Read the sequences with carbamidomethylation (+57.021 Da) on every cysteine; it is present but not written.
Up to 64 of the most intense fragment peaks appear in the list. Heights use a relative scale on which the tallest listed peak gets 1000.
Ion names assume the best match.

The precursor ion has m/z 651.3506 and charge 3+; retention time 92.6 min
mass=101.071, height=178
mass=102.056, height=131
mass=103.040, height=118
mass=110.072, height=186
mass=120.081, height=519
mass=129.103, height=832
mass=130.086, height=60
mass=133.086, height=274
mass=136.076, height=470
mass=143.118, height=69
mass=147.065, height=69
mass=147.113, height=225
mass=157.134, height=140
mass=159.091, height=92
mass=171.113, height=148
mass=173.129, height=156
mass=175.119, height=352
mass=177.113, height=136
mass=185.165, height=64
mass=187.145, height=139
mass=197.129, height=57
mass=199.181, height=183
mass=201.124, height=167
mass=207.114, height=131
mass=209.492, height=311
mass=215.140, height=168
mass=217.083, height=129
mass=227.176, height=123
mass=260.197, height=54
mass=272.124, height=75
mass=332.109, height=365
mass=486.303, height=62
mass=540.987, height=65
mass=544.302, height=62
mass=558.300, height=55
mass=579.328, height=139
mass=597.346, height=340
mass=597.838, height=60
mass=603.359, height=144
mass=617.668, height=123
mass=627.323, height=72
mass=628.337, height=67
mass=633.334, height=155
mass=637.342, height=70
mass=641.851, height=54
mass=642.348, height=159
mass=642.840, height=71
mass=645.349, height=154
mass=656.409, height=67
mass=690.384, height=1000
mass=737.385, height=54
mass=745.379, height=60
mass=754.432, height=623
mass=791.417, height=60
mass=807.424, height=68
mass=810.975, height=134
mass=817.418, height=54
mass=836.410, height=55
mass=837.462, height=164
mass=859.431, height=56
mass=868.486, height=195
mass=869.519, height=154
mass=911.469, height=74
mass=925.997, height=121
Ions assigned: 175.119 -> y1, 627.323 -> y5, 837.462 -> y7, 597.346 -> y10^2, 690.384 -> y11^2, 754.432 -> y12^2, 810.975 -> y13^2, 540.987 -> y13^3, 868.486 -> y14^2, 579.328 -> y14^3, 925.997 -> y15^2, 617.668 -> y15^3, 217.083 -> b2, 332.109 -> b3, 558.300 -> b9^2, 645.349 -> precursor-H2O^3, 120.081 -> imm. F, 136.076 -> imm. Y, 159.091 -> imm. W
Candidate: TDDLKWSRLPLAFAYR 99%
Modifications: none
Molecular formula: C91H138N24O24
Bond coverage: 9 of 15
From protein: Citron Rho-interacting kinase (CIT, O14578)
Protein positions: 1820-1835
Protein's organism: Homo sapiens
Order not shown by the fragments: S7-L9, P10-L11, A12-Y15

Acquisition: Sample origin: Homo sapiens. Recorded for this sample: material: cultured breast cancer cells. Peptides were produced with trypsin as the protease. Fragmentation mode: HCD.